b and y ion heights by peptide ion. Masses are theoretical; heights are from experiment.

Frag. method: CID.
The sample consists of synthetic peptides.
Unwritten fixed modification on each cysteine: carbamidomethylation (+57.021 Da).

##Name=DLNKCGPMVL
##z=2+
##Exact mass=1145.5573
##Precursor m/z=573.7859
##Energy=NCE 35
mz[229.12]=22 = b2
mz[231.17]=10 = y2
mz[316.15]=3 = b5++
mz[343.16]=10 = b3
mz[362.21]=3 = y3
mz[393.18]=5 = b7++
mz[458.70]=17 = b8++
mz[459.26]=82 = y4
mz[471.26]=10 = b4
mz[508.24]=100 = b9++
mz[516.27]=30 = y9++
mz[516.29]=30 = y5
mz[631.29]=5 = b5
mz[676.32]=11 = y6
mz[688.31]=10 = b6
mz[785.36]=9 = b7
mz[804.41]=9 = y7
mz[916.40]=13 = b8
mz[918.45]=17 = y8
mz[1015.47]=11 = b9
mz[1031.54]=1 = y9

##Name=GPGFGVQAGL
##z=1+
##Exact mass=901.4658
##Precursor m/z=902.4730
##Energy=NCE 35
mz[260.16]=1 = y3
mz[359.17]=4 = b4
mz[388.22]=14 = y4
mz[416.19]=9 = b5
mz[487.29]=24 = y5
mz[515.26]=41 = b6
mz[544.31]=8 = y6
mz[643.32]=56 = b7
mz[691.38]=14 = y7
mz[714.36]=100 = b8
mz[748.40]=29 = y8
mz[771.38]=34 = b9
mz[845.45]=9 = y9

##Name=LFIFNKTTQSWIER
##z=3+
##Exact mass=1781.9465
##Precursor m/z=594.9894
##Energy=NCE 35
mz[175.12]=1 = y1
mz[261.16]=18 = b2
mz[302.17]=1 = y4++
mz[304.16]=1 = y2
mz[345.68]=1 = y5++
mz[374.24]=4 = b3
mz[382.23]=1 = b6++
mz[409.71]=1 = y6++
mz[417.25]=5 = y3
mz[432.75]=1 = b7++
mz[460.24]=1 = y7++
mz[483.28]=1 = b8++
mz[510.76]=1 = y8++
mz[521.31]=1 = b4
mz[547.31]=2 = b9++
mz[574.81]=1 = y9++
mz[603.32]=3 = y4
mz[631.83]=8 = y10++
mz[635.36]=1 = b5
mz[683.86]=2 = b11++
mz[690.36]=5 = y5
mz[705.36]=38 = y11++
mz[740.40]=1 = b12++
mz[761.90]=100 = y12++
mz[804.92]=1 = b13++
mz[818.42]=2 = y6
mz[835.44]=6 = y13++
mz[864.50]=1 = b7
mz[919.46]=1 = y7
mz[965.55]=1 = b8
mz[1020.51]=1 = y8
mz[1093.60]=1 = b9
mz[1180.64]=1 = b10
mz[1262.65]=1 = y10
mz[1366.72]=1 = b11

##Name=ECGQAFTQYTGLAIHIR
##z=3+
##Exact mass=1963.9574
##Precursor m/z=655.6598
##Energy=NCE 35
mz[213.13]=1 = y3++
mz[269.68]=1 = y4++
mz[288.20]=1 = y2
mz[290.08]=2 = b2
mz[305.20]=1 = y5++
mz[347.10]=1 = b3
mz[390.25]=2 = y7++
mz[425.26]=3 = y3
mz[440.77]=2 = y8++
mz[475.16]=2 = b4
mz[522.30]=5 = y9++
mz[538.35]=2 = y4
mz[546.20]=4 = b5
mz[586.33]=7 = y10++
mz[609.38]=3 = y5
mz[636.86]=93 = y11++
mz[693.27]=1 = b6
mz[710.39]=78 = y12++
mz[722.47]=7 = y6
mz[745.91]=100 = y13++
mz[779.49]=2 = y7
mz[809.94]=9 = y14++
mz[838.45]=29 = y15++
mz[880.54]=1 = y8
mz[918.46]=2 = y16++
mz[922.37]=1 = b8
mz[1043.60]=1 = y9
mz[1186.48]=1 = b10
mz[1243.50]=1 = b11
mz[1272.71]=1 = y11
mz[1427.63]=1 = b13
mz[1677.77]=1 = b15

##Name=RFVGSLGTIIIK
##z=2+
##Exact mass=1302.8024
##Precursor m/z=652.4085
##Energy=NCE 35
mz[260.20]=23 = y2
mz[304.18]=1 = b2
mz[359.21]=10 = b7++
mz[373.28]=10 = y3
mz[379.26]=1 = y7++
mz[403.25]=2 = b3
mz[409.73]=10 = b8++
mz[451.29]=2 = y9++
mz[460.27]=3 = b4
mz[466.27]=11 = b9++
mz[486.36]=8 = y4
mz[522.81]=15 = b10++
mz[547.30]=5 = b5
mz[574.36]=10 = y11++
mz[579.36]=7 = b11++
mz[587.41]=7 = y5
mz[644.43]=31 = y6
mz[660.38]=5 = b6
mz[717.40]=5 = b7
mz[757.52]=2 = y7
mz[818.45]=35 = b8
mz[844.55]=3 = y8
mz[901.57]=1 = y9
mz[931.54]=81 = b9
mz[1000.64]=4 = y10
mz[1044.62]=100 = b10
mz[1147.71]=4 = y11
mz[1157.70]=60 = b11

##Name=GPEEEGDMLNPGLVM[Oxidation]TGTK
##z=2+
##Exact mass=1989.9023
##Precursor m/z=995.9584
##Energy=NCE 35
mz[284.12]=1 = b3
mz[305.18]=1 = y3
mz[406.23]=2 = y4
mz[413.17]=2 = b4
mz[460.25]=1 = y9++
mz[517.27]=1 = y10++
mz[542.21]=3 = b5
mz[553.27]=8 = y5
mz[599.23]=1 = b6
mz[639.33]=2 = y12++
mz[652.33]=9 = y6
mz[714.26]=5 = b7
mz[725.36]=1 = y14++
mz[765.42]=3 = y7
mz[822.44]=4 = y8
mz[845.30]=6 = b8
mz[854.40]=2 = y16++
mz[918.92]=1 = y17++
mz[919.49]=100 = y9
mz[958.38]=18 = b9
mz[967.45]=1 = y18++
mz[1033.53]=40 = y10
mz[1072.43]=26 = b10
mz[1146.62]=16 = y11
mz[1169.48]=1 = b11
mz[1226.50]=2 = b12
mz[1277.66]=10 = y12
mz[1339.58]=7 = b13
mz[1392.69]=4 = y13
mz[1438.65]=7 = b14
mz[1449.71]=11 = y14
mz[1578.75]=3 = y15
mz[1585.69]=2 = b15
mz[1686.73]=1 = b16
mz[1707.79]=1 = y16
mz[1836.84]=1 = y17
mz[1844.80]=1 = b18
mz[1933.89]=1 = y18

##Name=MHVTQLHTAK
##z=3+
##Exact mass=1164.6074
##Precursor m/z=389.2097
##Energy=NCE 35
mz[147.11]=6 = y1
mz[160.10]=1 = y3++
mz[218.15]=2 = y2
mz[228.63]=7 = y4++
mz[235.12]=2 = b4++
mz[269.11]=74 = b2
mz[285.17]=6 = y5++
mz[299.14]=3 = b5++
mz[319.20]=12 = y3
mz[349.20]=4 = y6++
mz[355.69]=6 = b6++
mz[368.18]=24 = b3
mz[399.73]=20 = y7++
mz[424.22]=10 = b7++
mz[449.26]=98 = y8++
mz[456.26]=16 = y4
mz[469.22]=5 = b4
mz[474.74]=8 = b8++
mz[510.26]=15 = b9++
mz[517.79]=100 = y9++
mz[569.34]=11 = y5
mz[597.28]=7 = b5
mz[697.40]=7 = y6
mz[710.37]=4 = b6
mz[798.45]=7 = y7
mz[847.42]=1 = b7
mz[897.52]=1 = y8

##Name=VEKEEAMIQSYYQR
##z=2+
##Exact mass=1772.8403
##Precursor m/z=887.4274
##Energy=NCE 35
mz[303.18]=3 = y2
mz[357.21]=3 = b3
mz[409.19]=1 = b7++
mz[466.24]=19 = y3
mz[479.24]=1 = y7++
mz[486.26]=14 = b4
mz[573.28]=1 = b10++
mz[580.28]=1 = y9++
mz[615.30]=14 = b5
mz[629.30]=23 = y4
mz[686.34]=16 = b6
mz[709.32]=1 = y11++
mz[716.34]=62 = y5
mz[736.34]=1 = b12++
mz[773.37]=100 = y12++
mz[800.37]=2 = b13++
mz[817.38]=32 = b7
mz[837.89]=9 = y13++
mz[844.39]=99 = y6
mz[930.46]=42 = b8
mz[957.48]=69 = y7
mz[1058.52]=28 = b9
mz[1088.52]=63 = y8
mz[1145.55]=11 = b10
mz[1159.56]=54 = y9
mz[1288.60]=43 = y10
mz[1308.61]=13 = b11
mz[1417.64]=35 = y11
mz[1471.68]=6 = b12
mz[1545.74]=3 = y12
mz[1599.74]=8 = b13

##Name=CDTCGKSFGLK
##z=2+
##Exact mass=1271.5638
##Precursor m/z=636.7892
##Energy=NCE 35
mz[260.20]=6 = y2
mz[276.06]=17 = b2
mz[276.16]=17 = y5++
mz[317.22]=11 = y3
mz[340.21]=2 = y6++
mz[368.72]=3 = y7++
mz[377.11]=18 = b3
mz[405.15]=3 = b7++
mz[448.74]=7 = y8++
mz[464.29]=14 = y4
mz[478.68]=4 = b8++
mz[499.26]=100 = y9++
mz[507.19]=8 = b9++
mz[537.14]=12 = b4
mz[551.32]=47 = y5
mz[556.77]=15 = y10++
mz[563.74]=22 = b10++
mz[594.16]=19 = b5
mz[679.41]=9 = y6
mz[722.26]=10 = b6
mz[736.44]=44 = y7
mz[809.29]=5 = b7
mz[896.47]=31 = y8
mz[956.36]=10 = b8
mz[997.51]=40 = y9
mz[1013.38]=8 = b9
mz[1112.54]=3 = y10
mz[1126.47]=29 = b10

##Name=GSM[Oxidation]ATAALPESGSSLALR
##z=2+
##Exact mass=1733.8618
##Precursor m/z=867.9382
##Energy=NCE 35
mz[288.20]=1 = y2
mz[292.10]=1 = b3
mz[359.24]=1 = y3
mz[363.13]=1 = b4
mz[460.25]=1 = y9++
mz[464.18]=1 = b5
mz[472.32]=1 = y4
mz[508.77]=1 = y10++
mz[535.22]=2 = b6
mz[559.36]=2 = y5
mz[565.31]=1 = y11++
mz[606.26]=6 = b7
mz[646.39]=1 = y6
mz[703.41]=3 = y7
mz[719.34]=28 = b8
mz[722.39]=1 = y15++
mz[790.44]=3 = y8
mz[795.91]=1 = y16++
mz[816.39]=1 = b9
mz[839.43]=1 = y17++
mz[919.48]=1 = y9
mz[945.43]=1 = b10
mz[1016.54]=100 = y10
mz[1032.47]=1 = b11
mz[1089.49]=1 = b12
mz[1129.62]=17 = y11
mz[1176.52]=1 = b13
mz[1200.66]=12 = y12
mz[1263.55]=1 = b14
mz[1271.70]=5 = y13
mz[1372.74]=1 = y14
mz[1376.64]=1 = b15
mz[1443.78]=1 = y15
mz[1447.67]=1 = b16
mz[1560.76]=1 = b17

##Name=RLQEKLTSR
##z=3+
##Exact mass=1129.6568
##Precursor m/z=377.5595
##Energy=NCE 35
mz[175.12]=7 = y1
mz[182.10]=1 = y3++
mz[199.63]=1 = b3++
mz[238.65]=10 = y4++
mz[262.15]=14 = y2
mz[264.15]=1 = b4++
mz[270.19]=13 = b2
mz[302.69]=12 = y5++
mz[328.20]=5 = b5++
mz[363.20]=100 = y3
mz[367.21]=13 = y6++
mz[384.74]=19 = b6++
mz[398.25]=27 = b3
mz[431.24]=1 = y7++
mz[435.26]=3 = b7++
mz[476.28]=91 = y4
mz[487.79]=5 = y8++
mz[527.29]=56 = b4
mz[604.38]=6 = y5
mz[655.39]=24 = b5
mz[733.42]=1 = y6
mz[768.47]=1 = b6
mz[861.48]=1 = y7
mz[956.55]=1 = b8

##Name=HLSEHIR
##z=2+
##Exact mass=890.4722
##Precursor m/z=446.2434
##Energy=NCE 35
mz[175.12]=10 = y1
mz[234.12]=2 = b4++
mz[251.15]=52 = b2
mz[288.20]=2 = y2
mz[321.17]=1 = y5++
mz[338.18]=2 = b3
mz[359.19]=1 = b6++
mz[377.71]=9 = y6++
mz[425.26]=7 = y3
mz[467.22]=6 = b4
mz[554.30]=8 = y4
mz[604.28]=3 = b5
mz[641.34]=100 = y5
mz[717.37]=7 = b6
mz[754.42]=31 = y6

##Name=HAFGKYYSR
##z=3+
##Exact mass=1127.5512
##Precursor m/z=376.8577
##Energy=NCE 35
mz[175.12]=18 = y1
mz[209.10]=31 = b2
mz[213.11]=2 = y3++
mz[262.15]=47 = y2
mz[271.15]=11 = b5++
mz[294.64]=40 = y4++
mz[352.68]=35 = b6++
mz[356.17]=22 = b3
mz[358.69]=16 = y5++
mz[387.20]=9 = y6++
mz[413.19]=29 = b4
mz[425.21]=100 = y3
mz[434.21]=6 = b7++
mz[460.73]=51 = y7++
mz[477.73]=3 = b8++
mz[496.25]=46 = y8++
mz[541.29]=31 = b5
mz[588.28]=57 = y4
mz[704.35]=1 = b6
mz[716.37]=1 = y5
mz[773.39]=2 = y6
mz[867.41]=1 = b7
mz[954.45]=1 = b8

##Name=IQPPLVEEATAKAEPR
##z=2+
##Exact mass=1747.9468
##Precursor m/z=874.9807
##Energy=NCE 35
mz[272.17]=37 = y2
mz[339.20]=4 = b3
mz[401.21]=9 = y3
mz[422.24]=1 = y8++
mz[436.26]=3 = b4
mz[472.25]=20 = y4
mz[549.34]=3 = b5
mz[551.28]=1 = y10++
mz[600.35]=23 = y5
mz[600.81]=23 = y11++
mz[639.36]=4 = b12++
mz[648.41]=18 = b6
mz[657.36]=10 = y12++
mz[671.38]=17 = y6
mz[705.88]=19 = y13++
mz[772.43]=19 = y7
mz[777.45]=10 = b7
mz[818.44]=17 = y15++
mz[843.47]=99 = y8
mz[906.49]=12 = b8
mz[972.51]=22 = y9
mz[977.53]=16 = b9
mz[1078.58]=6 = b10
mz[1101.55]=38 = y10
mz[1149.61]=11 = b11
mz[1200.62]=18 = y11
mz[1277.71]=8 = b12
mz[1313.71]=6 = y12
mz[1348.75]=13 = b13
mz[1410.76]=25 = y13
mz[1477.79]=48 = b14
mz[1507.81]=100 = y14
mz[1574.84]=3 = b15